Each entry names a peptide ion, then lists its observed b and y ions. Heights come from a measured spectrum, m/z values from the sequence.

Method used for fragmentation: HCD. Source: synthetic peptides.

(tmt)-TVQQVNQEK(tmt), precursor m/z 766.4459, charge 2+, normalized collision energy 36
331.218 (97) [b1] 376.276 (100) [y1] 430.286 (59) [b2] 505.318 (20) [y2]
558.345 (82) [b3] 633.377 (23) [y3] 686.403 (93) [b4] 747.420 (81) [y4]
785.472 (72) [b5] 846.488 (61) [y5] 974.547 (65) [y6] 1027.573 (30) [b7]
1102.605 (64) [y7] 1156.616 (61) [b8] 1201.674 (27) [y8]

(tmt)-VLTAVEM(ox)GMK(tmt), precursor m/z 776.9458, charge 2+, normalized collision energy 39
329.239 (100) [b1] 376.276 (46) [y1] 442.323 (57) [b2] 507.316 (5) [y2]
543.370 (47) [b3] 564.338 (13) [y3] 614.407 (50) [b4] 711.373 (5) [y4]
713.476 (40) [b5] 840.416 (7) [y5] 842.518 (34) [b6] 939.484 (4) [y6]
1010.521 (3) [y7] 1046.575 (1) [b8] 1111.569 (2) [y8] 1224.653 (4) [y9]

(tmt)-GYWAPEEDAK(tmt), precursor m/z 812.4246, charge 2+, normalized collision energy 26
287.192 (11) [b1] 376.276 (13) [y1] 447.313 (91) [y2] 450.255 (34) [b2]
459.243 (3) [y6++] 494.761 (2) [y7++] 562.340 (12) [y3] 636.334 (46) [b3]
691.382 (12) [y4] 707.371 (87) [b4] 804.424 (2) [b5] 820.425 (3) [y5]
917.478 (100) [y6] 933.467 (8) [b6] 988.515 (35) [y7] 1062.509 (7) [b7]
1174.594 (24) [y8] 1177.536 (58) [b8] 1248.573 (6) [b9] 1337.657 (6) [y9]

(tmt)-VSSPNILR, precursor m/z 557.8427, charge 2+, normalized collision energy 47
175.119 (100) [y1] 288.203 (13) [y2] 329.239 (38) [b1] 401.287 (6) [y3]
416.271 (35) [b2] 503.303 (91) [b3] 612.383 (13) [y5] 699.415 (4) [y6]
714.398 (73) [b5] 786.447 (14) [y7] 827.482 (4) [b6]

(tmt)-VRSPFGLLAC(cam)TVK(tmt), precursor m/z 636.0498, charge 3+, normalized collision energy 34
238.176 (1) [y2++] 243.174 (4) [b2++] 286.690 (6) [b3++] 288.700 (1) [y3++]
329.239 (2) [b1] 368.715 (16) [y4++] 376.276 (62) [y1] 404.233 (2) [y5++]
408.750 (3) [b5++] 437.261 (14) [b6++] 460.775 (1) [y6++] 475.344 (48) [y2]
493.803 (54) [b7++] 550.345 (100) [b8++] 572.372 (7) [b3] 576.392 (61) [y3]
585.863 (81) [b9++] 665.879 (38) [b10++] 716.403 (19) [b11++] 736.422 (52) [y4]
765.937 (7) [b12++] 789.455 (2) [y12++] 807.460 (44) [y5] 816.493 (2) [b5]
873.514 (5) [b6] 920.544 (6) [y6] 986.598 (13) [b7] 1090.649 (1) [y8]
1099.682 (7) [b8] 1170.720 (5) [b9] 1334.770 (1) [y10]

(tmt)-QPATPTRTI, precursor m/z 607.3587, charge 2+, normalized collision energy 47
132.102 (4) [y1] 233.150 (8) [y2] 358.229 (100) [b1] 389.251 (6) [y3]
455.282 (6) [b2] 490.298 (1) [y4] 491.288 (5) [b7++] 526.319 (35) [b3]
587.351 (23) [y5] 627.366 (40) [b4] 688.399 (7) [y6] 759.436 (7) [y7]
825.467 (3) [b6] 856.489 (49) [y8]

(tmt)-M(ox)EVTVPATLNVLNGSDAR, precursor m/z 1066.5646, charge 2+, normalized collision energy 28
246.156 (83) [y2] 506.248 (17) [b2] 605.317 (33) [b3] 706.364 (17) [b4]
805.433 (67) [b5] 1058.559 (50) [y10] 1327.696 (100) [y13] 1527.812 (17) [y15]

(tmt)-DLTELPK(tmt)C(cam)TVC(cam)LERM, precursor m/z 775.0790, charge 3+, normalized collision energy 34
306.159 (40) [y2] 345.197 (80) [b1] 458.281 (20) [b2] 559.329 (20) [b3]
628.387 (30) [b7++] 688.371 (100) [b4] 708.402 (10) [b8++] 758.926 (30) [b9++]
761.891 (80) [y10++] 801.456 (60) [b5] 808.460 (30) [b10++] 818.433 (30) [y11++]
888.475 (30) [b11++] 933.478 (10) [y13++] 990.020 (30) [y14++] 1009.539 (20) [b13++]
1068.464 (10) [y8] 1522.774 (10) [y10]

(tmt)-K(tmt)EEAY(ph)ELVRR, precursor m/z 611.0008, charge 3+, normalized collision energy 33
175.119 (100) [y1] 272.190 (5) [y4++] 294.218 (10) [b1++] 331.220 (7) [y2]
336.711 (2) [y5++] 358.739 (30) [b2++] 423.260 (29) [b3++] 458.779 (12) [b4++]
493.745 (10) [y7++] 543.373 (8) [y4] 580.294 (6) [b5++] 587.428 (1) [b1]
644.815 (16) [b6++] 701.357 (9) [b7++] 716.471 (1) [b2] 750.891 (6) [b8++]
828.942 (43) [b9++] 845.513 (1) [b3] 915.445 (1) [y6] 1115.525 (2) [y8]